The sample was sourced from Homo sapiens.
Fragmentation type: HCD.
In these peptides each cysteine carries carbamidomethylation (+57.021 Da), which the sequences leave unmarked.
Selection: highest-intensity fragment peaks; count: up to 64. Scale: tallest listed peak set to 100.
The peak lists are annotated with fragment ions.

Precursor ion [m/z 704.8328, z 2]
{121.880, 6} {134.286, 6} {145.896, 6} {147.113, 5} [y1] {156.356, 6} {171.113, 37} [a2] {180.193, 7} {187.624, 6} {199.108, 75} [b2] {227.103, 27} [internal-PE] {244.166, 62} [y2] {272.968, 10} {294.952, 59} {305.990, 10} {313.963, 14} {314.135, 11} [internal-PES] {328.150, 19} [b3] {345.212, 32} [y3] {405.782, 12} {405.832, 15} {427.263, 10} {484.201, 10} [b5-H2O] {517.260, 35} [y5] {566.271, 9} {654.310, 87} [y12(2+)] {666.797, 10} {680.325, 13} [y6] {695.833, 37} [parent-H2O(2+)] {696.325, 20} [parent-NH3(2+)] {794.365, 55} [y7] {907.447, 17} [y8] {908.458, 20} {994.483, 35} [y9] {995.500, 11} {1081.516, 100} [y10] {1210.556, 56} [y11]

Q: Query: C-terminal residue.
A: That is lysine (K).

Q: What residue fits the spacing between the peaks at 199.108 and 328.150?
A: Peak-to-peak difference 129.042; matches glutamate (E), residue mass 129.043.

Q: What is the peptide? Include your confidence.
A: TPESSINYGDTPK
Probability correct: 99%

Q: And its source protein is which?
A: Protein ECT2 (ECT2, Q9H8V3), residues 422 to 434.